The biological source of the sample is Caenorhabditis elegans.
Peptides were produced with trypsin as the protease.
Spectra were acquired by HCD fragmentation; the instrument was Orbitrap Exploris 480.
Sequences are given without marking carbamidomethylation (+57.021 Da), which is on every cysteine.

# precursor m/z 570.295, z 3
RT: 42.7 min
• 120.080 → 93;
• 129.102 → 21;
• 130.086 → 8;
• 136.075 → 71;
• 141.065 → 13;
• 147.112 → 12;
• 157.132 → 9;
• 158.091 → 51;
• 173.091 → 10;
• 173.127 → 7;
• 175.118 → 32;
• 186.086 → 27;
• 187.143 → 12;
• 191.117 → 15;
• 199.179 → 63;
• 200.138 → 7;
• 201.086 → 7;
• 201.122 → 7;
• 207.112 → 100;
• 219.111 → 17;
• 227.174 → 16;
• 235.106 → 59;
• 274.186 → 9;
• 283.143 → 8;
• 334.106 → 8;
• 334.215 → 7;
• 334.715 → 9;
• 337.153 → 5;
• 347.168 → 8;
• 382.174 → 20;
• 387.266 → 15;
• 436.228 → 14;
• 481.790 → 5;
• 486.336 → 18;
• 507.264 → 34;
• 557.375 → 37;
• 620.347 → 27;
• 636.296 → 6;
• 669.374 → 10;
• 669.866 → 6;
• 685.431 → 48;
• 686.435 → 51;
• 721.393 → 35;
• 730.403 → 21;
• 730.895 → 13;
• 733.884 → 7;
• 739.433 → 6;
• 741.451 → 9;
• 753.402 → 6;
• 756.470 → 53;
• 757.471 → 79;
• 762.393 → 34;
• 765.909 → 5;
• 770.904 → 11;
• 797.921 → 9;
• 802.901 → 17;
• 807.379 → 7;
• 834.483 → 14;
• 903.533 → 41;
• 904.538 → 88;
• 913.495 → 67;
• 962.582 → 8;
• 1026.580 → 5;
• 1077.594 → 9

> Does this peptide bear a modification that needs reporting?
Yes, as follows: oxidation on M5.

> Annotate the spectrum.
imm(F) at 120.080, a2 at 158.091, y1 at 175.118, b2 at 186.086, internal GEM[Oxidation] at 334.106, y3 at 436.228, y8^2 at 481.790, y4 at 507.264, y5 at 620.347, y6 at 721.393, y12^2 at 733.884, y13^2 at 762.393, y14-CH4SO^2 at 765.909, y14^2 at 797.921, y7 at 834.483, y8 at 962.582, y9 at 1077.594

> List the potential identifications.
1. NAGEM[Oxidation]IDKLTLAFNR	confident, 99%

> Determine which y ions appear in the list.
y1, y3, y4, y5, y6, y7, y8, y9, y12, y13 and y14.

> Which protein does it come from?
F-ATPase gamma subunit (CELE_Y69A2AR.18, Q95XJ0), residues 265 to 279.

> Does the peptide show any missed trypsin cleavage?
Yes; the enzyme missed 1, after K8.

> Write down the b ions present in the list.
b2.